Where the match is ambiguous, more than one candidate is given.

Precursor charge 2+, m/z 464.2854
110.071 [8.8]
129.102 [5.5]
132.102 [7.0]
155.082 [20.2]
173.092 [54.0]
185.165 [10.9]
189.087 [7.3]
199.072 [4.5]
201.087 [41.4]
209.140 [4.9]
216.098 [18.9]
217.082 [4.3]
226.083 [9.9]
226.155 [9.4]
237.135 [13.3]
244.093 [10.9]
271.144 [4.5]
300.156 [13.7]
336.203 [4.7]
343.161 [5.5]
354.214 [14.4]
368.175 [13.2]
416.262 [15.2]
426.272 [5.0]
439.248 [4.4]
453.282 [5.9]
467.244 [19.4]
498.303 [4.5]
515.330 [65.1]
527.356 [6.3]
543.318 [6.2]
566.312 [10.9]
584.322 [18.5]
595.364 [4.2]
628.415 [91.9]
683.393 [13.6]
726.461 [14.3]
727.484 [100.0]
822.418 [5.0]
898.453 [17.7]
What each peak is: 132.10 y1 | 416.26 y3 | 515.33 y4 | 628.42 y5 | 727.48 y6 | 201.09 b2 | 300.16 b3 | 498.30 y4-NH3 | 173.09 a2
Top hit: AEVIVRQL (99%)
Modifications: none
Formula: C41H74N12O12
Calculated mass: 926.5549 Da
Matched intensity: 56%
Backbone bonds with an ion: 5 of 7
Observed mass: 926.556 Da
Order taken from the database: A1-E2, R6-Q7

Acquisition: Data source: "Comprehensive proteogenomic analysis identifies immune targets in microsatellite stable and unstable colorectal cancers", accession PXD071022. The biological source of the sample is Homo sapiens. Sample conditions: material: primary tumor tissue (large intestine); clinical group: colorectal adenocarcinoma; extract: HLA class I peptides (W6/32 immunoprecipitation). Protease: none. The instrument in this experiment was Orbitrap Ascend.